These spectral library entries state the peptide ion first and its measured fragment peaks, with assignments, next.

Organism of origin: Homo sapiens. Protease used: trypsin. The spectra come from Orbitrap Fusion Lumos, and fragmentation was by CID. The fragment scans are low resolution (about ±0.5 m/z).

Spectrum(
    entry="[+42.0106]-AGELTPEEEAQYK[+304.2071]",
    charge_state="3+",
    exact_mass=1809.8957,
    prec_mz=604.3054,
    mz=[848.13, 847.20, 828.20, 757.27, 757.07, 756.73, 756.20, 754.47, 754.20, 753.93, 753.53, 752.67, 752.40, 716.87, 700.60, 700.13, 699.67, 684.20, 681.27, 681.07, 680.53, 672.20, 671.67, 650.20, 649.73, 649.20, 615.27, 614.27, 595.67, 595.13, 592.87, 592.47, 592.20, 590.67, 590.33, 589.27, 588.80, 588.60, 588.07, 587.13, 586.60, 586.13, 571.73, 568.20, 568.00, 566.87, 566.60, 565.00, 560.93, 560.47, 560.13, 554.67, 554.40, 554.13, 548.27, 547.20, 546.80, 538.27, 537.67, 535.53, 526.67, 526.20, 525.13, 524.67, 516.27, 516.13, 515.80, 515.33, 515.13, 514.13, 512.13, 511.13, 500.60, 489.33, 486.07, 452.13, 451.13, 439.13, 438.07, 436.07, 422.00, 414.13, 413.00, 412.13, 394.07, 391.20, 376.13, 371.60, 363.07, 333.13, 323.07, 322.20, 321.20, 321.00, 308.13, 307.67, 301.13, 300.93, 300.07, 187.07],
    rel_int=[5, 5, 5, 10, 14, 47, 30, 8, 16, 11, 13, 6, 7, 9, 26, 100, 63, 5, 9, 11, 10, 14, 12, 25, 91, 70, 10, 39, 54, 37, 9, 13, 5, 8, 6, 6, 6, 6, 10, 8, 11, 65, 7, 9, 8, 10, 10, 5, 6, 6, 11, 13, 5, 13, 8, 6, 5, 14, 12, 9, 7, 8, 10, 12, 6, 6, 6, 11, 18, 56, 6, 15, 8, 9, 8, 10, 43, 6, 8, 7, 6, 10, 47, 7, 8, 11, 6, 11, 6, 6, 22, 6, 16, 17, 9, 11, 7, 6, 28, 7],
    ion=["", "", "", "", "", "y10^2", "", "", "", "", "", "", "", "", "", "y9^2", "", "", "", "", "", "", "", "", "y8^2", "", "y2 M+1", "y2", "", "", "", "", "", "", "", "", "", "", "", "", "", "", "", "", "", "", "", "", "", "", "", "", "", "", "", "", "", "", "", "", "", "", "", "", "", "", "", "", "b5 M+1", "b5", "", "", "", "", "", "y1 M+1", "y1", "", "", "", "", "b4 M+1", "b4", "", "", "", "", "y3^2", "", "", "", "", "", "", "", "", "", "", "b3", ""]
)
Probability: 85%

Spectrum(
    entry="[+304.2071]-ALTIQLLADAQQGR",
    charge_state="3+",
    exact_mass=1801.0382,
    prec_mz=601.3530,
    mz=[971.20, 945.53, 944.40, 859.40, 859.20, 858.27, 832.27, 831.40, 815.00, 814.67, 786.93, 786.67, 786.40, 785.67, 747.20, 746.20, 745.20, 736.13, 728.27, 722.20, 721.87, 721.53, 704.13, 703.20, 698.20, 675.07, 674.20, 667.87, 667.67, 667.33, 658.53, 658.27, 657.80, 632.13, 627.33, 627.13, 623.27, 623.13, 622.80, 622.67, 622.33, 622.13, 620.60, 620.00, 613.93, 596.20, 595.87, 595.53, 595.27, 592.87, 592.67, 590.53, 590.33, 590.13, 589.53, 584.07, 583.20, 577.67, 573.07, 572.40, 572.07, 571.40, 568.20, 565.67, 565.20, 564.87, 564.73, 563.20, 560.20, 559.13, 542.20, 532.20, 530.20, 529.67, 529.20, 523.53, 522.20, 491.00, 489.13, 488.13, 486.67, 486.20, 483.33, 483.13, 473.80, 473.27, 472.73, 471.27, 451.27, 430.27, 430.07, 429.73, 429.60, 416.67, 416.20, 361.07, 360.07, 352.20, 343.20, 231.93],
    rel_int=[4, 4, 7, 6, 8, 10, 6, 12, 5, 12, 6, 5, 21, 13, 4, 21, 45, 6, 6, 5, 6, 5, 6, 6, 4, 16, 48, 10, 12, 4, 14, 38, 34, 4, 9, 6, 5, 5, 9, 11, 8, 10, 5, 4, 6, 13, 6, 9, 5, 7, 8, 6, 8, 8, 4, 5, 5, 9, 6, 37, 17, 4, 6, 17, 60, 48, 49, 6, 5, 15, 4, 5, 20, 100, 88, 4, 4, 5, 12, 27, 9, 4, 6, 7, 11, 55, 77, 5, 9, 6, 4, 4, 5, 14, 18, 5, 26, 11, 8, 14],
    ion=["", "b6 M+1", "b6", "", "", "y8", "b5 M+1", "b5", "", "b13^2", "", "", "", "", "", "y7 M+1", "y7", "", "", "", "", "", "", "", "", "y6 M+1", "y6", "", "", "", "", "b10^2", "", "", "", "", "", "", "", "", "", "b9^2", "", "", "", "", "", "precursor-H2O^3", "", "", "", "", "b3", "", "", "", "", "", "", "", "", "", "", "", "b8^2", "", "", "", "y5 M+1", "y5", "", "", "", "b7^2", "", "", "", "", "", "y4", "y9^2", "", "", "", "", "", "b6^2", "", "", "", "", "", "y8^2", "", "", "y3 M+1", "y3", "", "", "y2"]
)
Probability: 99%

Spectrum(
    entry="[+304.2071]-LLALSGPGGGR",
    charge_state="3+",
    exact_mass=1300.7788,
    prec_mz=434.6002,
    mz=[860.33, 859.33, 716.40, 715.33, 609.27, 608.20, 604.20, 603.27, 602.33, 602.20, 599.13, 598.27, 588.27, 588.07, 587.07, 538.13, 536.20, 531.33, 531.20, 509.20, 509.07, 508.20, 507.20, 501.20, 500.20, 461.13, 452.27, 451.13, 445.07, 444.07, 443.07, 428.80, 428.67, 428.33, 426.67, 426.47, 426.13, 425.67, 423.13, 422.87, 422.13, 421.67, 421.13, 418.47, 418.13, 417.80, 417.13, 412.07, 407.07, 403.53, 402.73, 402.53, 402.20, 401.67, 399.07, 398.13, 397.67, 397.53, 393.20, 393.00, 392.67, 392.13, 391.00, 390.13, 389.00, 388.67, 388.13, 384.13, 376.13, 359.20, 358.67, 358.20, 351.13, 350.60, 348.13, 347.00, 346.00, 339.07, 335.07, 334.07, 323.13, 322.20, 321.13, 320.80, 305.20, 301.60, 298.07, 294.67, 294.40, 294.07, 289.07, 263.07, 251.00, 250.53, 241.07, 233.07, 222.53, 222.07, 175.00, 159.07],
    rel_int=[4, 5, 8, 12, 4, 7, 4, 14, 32, 33, 4, 4, 10, 12, 28, 4, 3, 5, 5, 4, 4, 17, 5, 13, 31, 4, 4, 11, 5, 23, 75, 65, 63, 32, 10, 10, 33, 19, 3, 4, 17, 72, 100, 3, 9, 6, 54, 4, 12, 3, 4, 8, 26, 34, 4, 9, 9, 9, 7, 6, 13, 5, 24, 4, 3, 4, 6, 3, 5, 5, 27, 44, 9, 8, 97, 11, 8, 4, 38, 6, 15, 4, 7, 4, 4, 6, 3, 6, 4, 13, 4, 3, 4, 7, 4, 3, 10, 24, 4, 3],
    ion=["", "b6", "", "b4", "", "", "", "", "", "b3", "", "", "", "y7 M+1", "y7", "", "", "", "b2", "", "", "", "", "y6 M+1", "y6", "", "", "", "", "y5 M+1", "y5", "precursor-H2O^3", "", "", "", "", "", "", "", "", "", "", "b6-H2O^2", "", "", "", "", "", "", "", "", "", "", "b5^2", "", "", "", "", "", "", "b5-H2O^2", "", "", "a1", "", "", "", "", "", "", "", "", "y8^2", "", "", "", "y4", "", "", "", "", "", "", "", "", "", "", "", "", "y7^2", "y3", "", "", "", "", "", "", "y5^2", "y1", ""]
)
Probability: 99%